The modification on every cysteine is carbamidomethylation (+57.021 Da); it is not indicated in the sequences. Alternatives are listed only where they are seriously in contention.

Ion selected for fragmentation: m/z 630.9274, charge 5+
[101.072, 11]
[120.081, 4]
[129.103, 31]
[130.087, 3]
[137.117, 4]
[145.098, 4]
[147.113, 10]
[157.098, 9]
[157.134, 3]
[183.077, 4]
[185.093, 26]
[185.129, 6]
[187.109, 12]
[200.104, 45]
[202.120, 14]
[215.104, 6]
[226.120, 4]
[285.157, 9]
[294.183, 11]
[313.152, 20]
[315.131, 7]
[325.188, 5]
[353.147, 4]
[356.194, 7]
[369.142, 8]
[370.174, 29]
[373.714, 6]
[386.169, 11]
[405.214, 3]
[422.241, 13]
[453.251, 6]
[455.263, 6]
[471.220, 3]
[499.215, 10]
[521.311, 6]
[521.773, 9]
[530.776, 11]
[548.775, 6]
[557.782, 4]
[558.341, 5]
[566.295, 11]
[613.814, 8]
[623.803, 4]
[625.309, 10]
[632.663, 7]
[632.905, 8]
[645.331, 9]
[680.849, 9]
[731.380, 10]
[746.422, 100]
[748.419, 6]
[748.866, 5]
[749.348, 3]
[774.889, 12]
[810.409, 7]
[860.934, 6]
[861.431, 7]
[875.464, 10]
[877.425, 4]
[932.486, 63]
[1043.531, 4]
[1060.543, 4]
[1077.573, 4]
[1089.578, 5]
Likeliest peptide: GVQAVMGYKPGSGVVTASTASSEN[Deamidated]GAGKPWKK, probability 0.90
Modified residues: deamidation on N24; Calculated mass: 3149.5815 Da; Bond coverage: 13 of 31; Precursor neutral mass: 3149.601 Da; Stretches of unproven order: G1-V2, M6-P10, G11-V15, S21-K28, P29-K31
Fragment matches: imm Q at 101.072, a2 at 129.103, y1-NH3 at 130.087, y1 at 147.113, b2 at 157.098, b3 at 285.157, b4 at 356.194, b5 at 455.263, y4 at 558.341, y12++ at 645.331, y13++ at 680.849, y14++ at 731.380, y15++ at 774.889, y16++ at 810.409, y17++ at 860.934, y17++ 13C at 861.431, y22++ at 1060.543

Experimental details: Sampled organism(s): Homo sapiens. Digestion protease: trypsin. Fragmentation used: HCD.